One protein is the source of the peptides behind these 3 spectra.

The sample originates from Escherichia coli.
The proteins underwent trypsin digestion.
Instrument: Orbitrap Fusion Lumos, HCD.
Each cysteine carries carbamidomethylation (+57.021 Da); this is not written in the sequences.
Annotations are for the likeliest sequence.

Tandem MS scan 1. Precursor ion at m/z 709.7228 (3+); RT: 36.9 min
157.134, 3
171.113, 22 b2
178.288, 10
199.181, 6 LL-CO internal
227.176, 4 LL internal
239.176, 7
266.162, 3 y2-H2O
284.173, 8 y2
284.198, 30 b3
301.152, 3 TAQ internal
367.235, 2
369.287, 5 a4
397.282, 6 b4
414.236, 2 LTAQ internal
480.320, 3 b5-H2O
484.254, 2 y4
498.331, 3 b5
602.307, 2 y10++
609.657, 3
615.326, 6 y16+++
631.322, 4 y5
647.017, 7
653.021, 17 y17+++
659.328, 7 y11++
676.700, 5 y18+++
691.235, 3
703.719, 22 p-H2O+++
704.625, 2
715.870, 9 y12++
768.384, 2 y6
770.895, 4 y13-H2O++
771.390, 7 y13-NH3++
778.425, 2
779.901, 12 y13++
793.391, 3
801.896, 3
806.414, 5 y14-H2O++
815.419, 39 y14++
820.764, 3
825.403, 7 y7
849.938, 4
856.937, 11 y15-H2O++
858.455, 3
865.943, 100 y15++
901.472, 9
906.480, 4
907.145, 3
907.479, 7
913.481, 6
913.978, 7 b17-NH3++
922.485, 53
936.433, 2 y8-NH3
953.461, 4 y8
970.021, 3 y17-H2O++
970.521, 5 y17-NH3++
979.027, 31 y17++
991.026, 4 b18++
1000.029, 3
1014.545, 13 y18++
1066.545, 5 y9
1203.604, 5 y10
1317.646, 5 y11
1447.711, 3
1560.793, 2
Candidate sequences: {"VALLTAQINHLQGHFAEHK": 0.99}

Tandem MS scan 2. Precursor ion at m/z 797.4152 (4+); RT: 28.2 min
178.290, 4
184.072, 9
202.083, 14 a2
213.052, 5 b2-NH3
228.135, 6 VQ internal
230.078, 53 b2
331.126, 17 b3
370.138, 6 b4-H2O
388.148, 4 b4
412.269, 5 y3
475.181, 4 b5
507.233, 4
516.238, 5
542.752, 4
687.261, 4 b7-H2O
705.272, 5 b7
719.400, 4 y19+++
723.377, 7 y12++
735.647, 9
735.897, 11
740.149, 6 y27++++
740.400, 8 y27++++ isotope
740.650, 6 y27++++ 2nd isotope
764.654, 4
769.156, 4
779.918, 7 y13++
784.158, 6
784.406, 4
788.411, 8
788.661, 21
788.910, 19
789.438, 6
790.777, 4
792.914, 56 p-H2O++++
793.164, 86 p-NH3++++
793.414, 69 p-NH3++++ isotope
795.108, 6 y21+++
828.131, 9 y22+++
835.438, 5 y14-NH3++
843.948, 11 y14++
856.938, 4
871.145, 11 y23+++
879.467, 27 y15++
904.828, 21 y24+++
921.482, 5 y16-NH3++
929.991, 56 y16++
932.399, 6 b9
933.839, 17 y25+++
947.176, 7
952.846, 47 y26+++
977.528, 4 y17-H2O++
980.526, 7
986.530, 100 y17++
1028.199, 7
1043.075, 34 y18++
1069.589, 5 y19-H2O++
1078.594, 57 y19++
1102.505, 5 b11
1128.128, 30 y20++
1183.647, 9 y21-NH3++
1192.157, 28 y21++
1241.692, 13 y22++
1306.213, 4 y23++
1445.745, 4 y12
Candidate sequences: {"NDTGSTEVQVALLTAQINHLQGHFAEHKK": 0.99}

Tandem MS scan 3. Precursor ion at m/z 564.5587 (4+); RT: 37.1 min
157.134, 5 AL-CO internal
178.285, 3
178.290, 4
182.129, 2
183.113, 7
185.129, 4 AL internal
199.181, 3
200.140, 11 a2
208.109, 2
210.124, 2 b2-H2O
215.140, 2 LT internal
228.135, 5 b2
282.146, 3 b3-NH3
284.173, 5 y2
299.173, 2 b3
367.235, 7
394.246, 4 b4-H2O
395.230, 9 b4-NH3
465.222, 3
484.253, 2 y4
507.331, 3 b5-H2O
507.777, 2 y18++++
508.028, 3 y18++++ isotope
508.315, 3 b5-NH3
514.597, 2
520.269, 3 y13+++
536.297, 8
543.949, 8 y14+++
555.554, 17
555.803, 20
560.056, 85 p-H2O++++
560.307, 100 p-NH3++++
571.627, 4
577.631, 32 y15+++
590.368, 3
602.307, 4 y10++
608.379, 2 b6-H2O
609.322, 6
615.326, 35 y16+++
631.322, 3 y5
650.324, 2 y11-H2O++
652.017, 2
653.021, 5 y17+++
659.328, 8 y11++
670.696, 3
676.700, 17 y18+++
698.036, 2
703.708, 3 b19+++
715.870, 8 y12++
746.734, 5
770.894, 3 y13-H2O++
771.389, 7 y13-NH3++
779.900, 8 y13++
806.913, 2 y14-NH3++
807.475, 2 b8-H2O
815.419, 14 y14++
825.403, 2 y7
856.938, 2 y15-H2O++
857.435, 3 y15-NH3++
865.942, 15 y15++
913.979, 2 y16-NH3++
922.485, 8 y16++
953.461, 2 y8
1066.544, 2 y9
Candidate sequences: {"QVALLTAQINHLQGHFAEHK": 0.99}

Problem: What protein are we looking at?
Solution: Small ribosomal subunit protein uS15 (rpsO, Q8X9M2).

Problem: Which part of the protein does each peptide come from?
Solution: NDTGSTEVQVALLTAQINHLQGHFAEHKK (20-48), QVALLTAQINHLQGHFAEHK (28-47), VALLTAQINHLQGHFAEHK (29-47).

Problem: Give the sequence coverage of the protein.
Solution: Coverage = 29/89 residues = 33%.